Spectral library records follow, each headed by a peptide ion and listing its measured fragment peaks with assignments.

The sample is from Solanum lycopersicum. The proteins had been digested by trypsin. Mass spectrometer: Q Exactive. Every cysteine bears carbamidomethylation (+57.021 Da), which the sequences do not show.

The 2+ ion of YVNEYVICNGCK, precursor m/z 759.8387
(119.049, 2)
(129.102, 3) "y1-H2O"
(133.043, 3) "imm C(cam)"
(136.076, 100) "imm Y"
(147.113, 3) "y1"
(175.119, 13)
(180.102, 2)
(199.070, 2)
(209.103, 2)
(214.117, 5) "internal VN"
(216.097, 8) "internal NE-CO"
(226.081, 9) "internal NE-H2O"
(235.144, 85) "a2"
(244.093, 23) "internal NE"
(263.139, 28) "b2"
(271.175, 2)
(288.203, 75)
(293.112, 2) "internal EY"
(307.142, 9) "y2"
(332.101, 4) "internal CNG"
(343.160, 7) "internal VNE"
(345.141, 2)
(358.108, 2)
(362.132, 2)
(364.164, 11) "y3"
(377.183, 15) "b3"
(389.144, 2) "internal NEY-H2O"
(390.128, 3)
(407.155, 25) "internal NEY"
(428.260, 2)
(458.226, 2)
(461.192, 7)
(462.208, 2)
(473.137, 5)
(478.209, 19) "y4"
(489.198, 8) "b4-NH3"
(492.133, 3) "internal CNGC"
(502.300, 10)
(506.224, 20) "b4"
(621.209, 12) "y5-NH3"
(624.264, 2)
(638.239, 37) "y5"
(669.287, 2) "b5"
(734.296, 6) "y6-NH3"
(751.321, 53) "y6"
(850.392, 39) "y7"
(948.482, 2)
(1013.452, 35) "y8"
(1142.499, 11) "y9"
(1152.475, 2)
(1239.511, 5) "y10-NH3"
(1256.542, 27) "y10"
ID confidence: firm

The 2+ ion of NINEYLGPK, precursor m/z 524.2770
(110.071, 3)
(120.081, 12)
(127.087, 4) "internal GP-CO"
(129.102, 15) "y1-H2O"
(130.086, 4) "y1-NH3"
(136.076, 11) "imm Y"
(141.102, 11)
(147.113, 9) "y1"
(155.081, 5) "internal GP"
(155.118, 19)
(173.128, 9)
(175.119, 6)
(176.107, 4)
(183.113, 20)
(185.092, 2)
(187.108, 6)
(200.139, 100) "a2"
(201.124, 2)
(211.109, 2) "b2-NH3"
(213.087, 1)
(214.086, 1)
(216.098, 1) "internal NE-CO"
(218.149, 1)
(221.129, 2)
(226.156, 5) "y2-H2O"
(228.134, 11) "b2"
(234.145, 4)
(244.092, 10) "internal NE"
(244.143, 1)
(244.165, 17) "y2"
(254.114, 1)
(254.151, 2)
(283.177, 2) "y3-H2O"
(301.152, 2)
(301.187, 44) "y3"
(308.124, 2)
(311.171, 1)
(367.162, 2)
(391.233, 2)
(407.155, 12) "internal NEY"
(414.271, 17) "y4"
(487.288, 17)
(507.252, 3)
(520.243, 1) "internal INEY"
(553.312, 2)
(577.336, 16) "y5"
(600.373, 2)
(624.348, 9)
(671.408, 2)
(687.341, 1)
(688.370, 3) "y6-H2O"
(689.364, 1)
(704.365, 3)
(706.378, 12) "y6"
(727.390, 4)
(755.386, 6)
(793.362, 4)
(799.469, 1)
(803.391, 10) "y7-NH3"
(820.419, 61) "y7"
(831.390, 6)
(848.461, 2)
(933.507, 2) "y8"
(943.487, 22)
ID confidence: firm

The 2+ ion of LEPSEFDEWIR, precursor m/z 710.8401
(110.071, 2)
(120.081, 27) "imm F"
(129.102, 6)
(136.075, 4)
(143.117, 2)
(147.113, 3)
(157.097, 25) "internal PS-CO"
(159.092, 5) "imm W"
(167.082, 8) "internal PS-H2O"
(175.119, 26) "y1"
(175.133, 2)
(183.112, 1)
(185.092, 24) "internal PS"
(185.166, 2)
(189.087, 2) "internal SE-CO"
(199.072, 2) "internal SE-H2O"
(199.107, 2)
(200.139, 2)
(201.124, 2)
(215.139, 52) "a2"
(217.082, 7) "internal SE"
(219.150, 2)
(243.134, 25) "b2"
(247.144, 2)
(262.120, 7)
(271.176, 2) "y2-NH3"
(288.203, 6) "y2"
(296.124, 16) "internal EPS-H2O"
(314.135, 14) "internal EPS"
(333.156, 1)
(357.214, 1)
(392.143, 2) "internal EFD"
(433.209, 4) "y6++"
(457.256, 2) "y3-NH3"
(461.205, 5) "internal PSEF"
(474.284, 14) "y3"
(531.327, 2)
(546.267, 3)
(576.229, 5) "internal PSEFD"
(580.770, 6) "y9-H2O++"
(585.315, 5) "y4-H2O"
(589.778, 51) "y9++"
(603.325, 33) "y4"
(617.295, 10)
(632.374, 2)
(703.408, 2)
(716.372, 8)
(718.353, 31) "y5"
(850.481, 3)
(861.470, 2)
(863.441, 3)
(864.449, 5)
(865.421, 50) "y6"
(965.503, 3)
(966.491, 2)
(976.472, 6)
(977.498, 2)
(994.462, 51) "y7"
(1063.485, 8) "y8-H2O"
(1081.495, 100) "y8"
(1091.479, 6)
(1160.538, 6) "y9-H2O"
(1161.526, 2) "y9-NH3"
(1178.548, 96) "y9"
ID confidence: firm

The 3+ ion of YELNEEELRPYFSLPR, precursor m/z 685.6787
(110.071, 2)
(119.049, 3)
(120.081, 9) "imm F"
(129.102, 4)
(136.076, 100) "imm Y"
(147.113, 3)
(159.092, 3)
(173.129, 3) "internal SL-CO"
(175.119, 9) "y1"
(183.113, 2) "internal SL-H2O"
(201.123, 3) "internal SL"
(202.086, 3)
(215.139, 8) "internal EL-CO"
(216.097, 2) "internal NE-CO"
(228.134, 3) "y4-NH3++"
(243.134, 2) "internal EL"
(244.092, 3) "internal NE"
(255.145, 12) "y2-NH3"
(258.145, 2)
(265.118, 58) "a2"
(272.171, 4) "y2"
(275.172, 9)
(293.113, 47) "b2"
(341.147, 3)
(357.069, 3)
(357.178, 3) "internal ELN"
(359.029, 3)
(361.027, 3)
(487.252, 36)
(518.291, 4) "y8++"
(574.833, 17) "y9++"
(639.355, 12) "y10++"
(703.875, 15) "y11++"
(759.398, 3) "y12-H2O++"
(759.892, 7)
(768.400, 18) "y12++"
(808.896, 3)
(816.414, 3) "y13-H2O++"
(816.905, 12) "y13-NH3++"
(825.418, 59) "y13++"
(831.401, 4)
(865.951, 2)
(872.963, 3) "y14-H2O++"
(873.451, 11) "y14-NH3++"
(879.473, 22) "y7"
(881.960, 91) "y14++"
(937.476, 9) "y15-H2O++"
(946.480, 32) "y15++"
(1464.724, 3)
ID confidence: firm

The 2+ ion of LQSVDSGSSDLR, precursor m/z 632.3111
(112.087, 6) "imm R-NH3"
(120.081, 11)
(129.102, 27)
(131.117, 27)
(147.113, 6)
(157.072, 8)
(175.119, 100) "y1"
(187.107, 8) "internal SV"
(201.123, 8)
(203.103, 10)
(225.123, 12) "b2-NH3"
(228.133, 9)
(231.097, 67)
(242.149, 36) "b2"
(255.109, 25)
(272.135, 76)
(272.163, 9)
(288.202, 37) "y2"
(289.162, 8)
(311.171, 8) "b3-H2O"
(344.183, 11)
(368.194, 13)
(385.220, 49) "y3-H2O"
(402.247, 87)
(588.311, 75)
(614.333, 23)
(615.312, 55)
(721.348, 32) "y7"
(836.373, 26) "y8"
(935.442, 22) "y9"
(1022.476, 86) "y10"
ID confidence: firm

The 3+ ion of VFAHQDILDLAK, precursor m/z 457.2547
(110.072, 58) "imm H"
(120.081, 100) "imm F"
(129.103, 60) "y1-H2O"
(130.050, 7)
(130.086, 41) "y1-NH3"
(136.076, 18)
(143.118, 5)
(147.113, 58) "y1"
(171.113, 10)
(175.120, 18)
(181.107, 8) "internal AH-CO"
(183.149, 11)
(185.165, 9)
(187.088, 7)
(192.077, 7)
(201.124, 26) "y2-NH3"
(209.103, 39) "internal AH"
(218.150, 32) "y2"
(219.150, 25) "a2"
(229.118, 6) "internal DI"
(241.081, 50)
(259.093, 29)
(266.126, 5) "internal HQ"
(294.182, 21)
(330.170, 10)
(331.235, 29) "y3"
(356.173, 23) "internal FAH"
(358.162, 8)
(381.157, 6)
(446.266, 13) "y4"
(452.194, 7)
(460.254, 6)
(526.791, 24) "y9++"
(559.346, 11) "y5"
(585.290, 6)
(588.371, 6)
(595.332, 28)
(599.257, 7)
(643.309, 22)
(672.427, 10) "y6"
(698.323, 9) "b6"
(700.346, 11)
(702.456, 7)
(742.381, 8)
(767.447, 7)
(787.455, 9) "y7"
(799.397, 36)
(898.494, 8) "y8-NH3"
(915.518, 9) "y8"
(916.518, 11)
(940.451, 20)
ID confidence: firm